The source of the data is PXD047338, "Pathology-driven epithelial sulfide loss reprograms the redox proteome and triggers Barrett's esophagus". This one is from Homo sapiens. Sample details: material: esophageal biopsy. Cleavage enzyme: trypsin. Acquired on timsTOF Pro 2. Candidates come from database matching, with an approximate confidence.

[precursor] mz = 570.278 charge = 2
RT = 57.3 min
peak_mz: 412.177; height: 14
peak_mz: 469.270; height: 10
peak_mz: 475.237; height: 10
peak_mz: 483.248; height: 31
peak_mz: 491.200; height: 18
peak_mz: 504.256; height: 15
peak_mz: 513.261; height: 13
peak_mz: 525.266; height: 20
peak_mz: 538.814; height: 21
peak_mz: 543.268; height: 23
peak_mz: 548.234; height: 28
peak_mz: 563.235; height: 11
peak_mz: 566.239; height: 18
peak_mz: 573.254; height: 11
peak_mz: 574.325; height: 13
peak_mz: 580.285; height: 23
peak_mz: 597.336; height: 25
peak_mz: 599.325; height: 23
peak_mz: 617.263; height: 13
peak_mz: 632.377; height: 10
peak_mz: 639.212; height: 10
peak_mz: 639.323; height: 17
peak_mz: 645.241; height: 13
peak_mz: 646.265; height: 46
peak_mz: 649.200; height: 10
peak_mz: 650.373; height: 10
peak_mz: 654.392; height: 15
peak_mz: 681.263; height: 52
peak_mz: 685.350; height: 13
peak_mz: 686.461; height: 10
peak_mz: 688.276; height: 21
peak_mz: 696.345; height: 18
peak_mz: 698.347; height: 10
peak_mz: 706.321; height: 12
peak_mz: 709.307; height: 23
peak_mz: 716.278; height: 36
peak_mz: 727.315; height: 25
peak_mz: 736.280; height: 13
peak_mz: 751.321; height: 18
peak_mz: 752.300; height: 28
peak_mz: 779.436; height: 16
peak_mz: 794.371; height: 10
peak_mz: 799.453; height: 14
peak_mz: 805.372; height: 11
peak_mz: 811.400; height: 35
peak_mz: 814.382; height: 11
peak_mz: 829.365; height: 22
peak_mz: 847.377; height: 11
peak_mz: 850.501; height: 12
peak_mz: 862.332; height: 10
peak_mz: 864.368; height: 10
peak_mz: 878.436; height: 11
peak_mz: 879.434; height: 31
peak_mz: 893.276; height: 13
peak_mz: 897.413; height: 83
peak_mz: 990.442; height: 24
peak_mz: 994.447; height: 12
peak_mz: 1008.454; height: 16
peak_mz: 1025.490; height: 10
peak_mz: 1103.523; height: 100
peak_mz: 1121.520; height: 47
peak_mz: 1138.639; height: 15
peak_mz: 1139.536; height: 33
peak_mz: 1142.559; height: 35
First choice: LEGLEDALQK, carrying an aluminium ion in place of three protons (+23.958 Da) at an undetermined site
Estimated confidence: fairly high
Peak assignments:
* 548.23 = b5-H2O
* 566.24 = b5
* 574.33 = y5
* 681.26 = b6
* 709.31 = y6-H2O
* 727.32 = y6
* 752.30 = b7
* 847.38 = b8-H2O
* 897.41 = y8
* 1008.45 = y9-H2O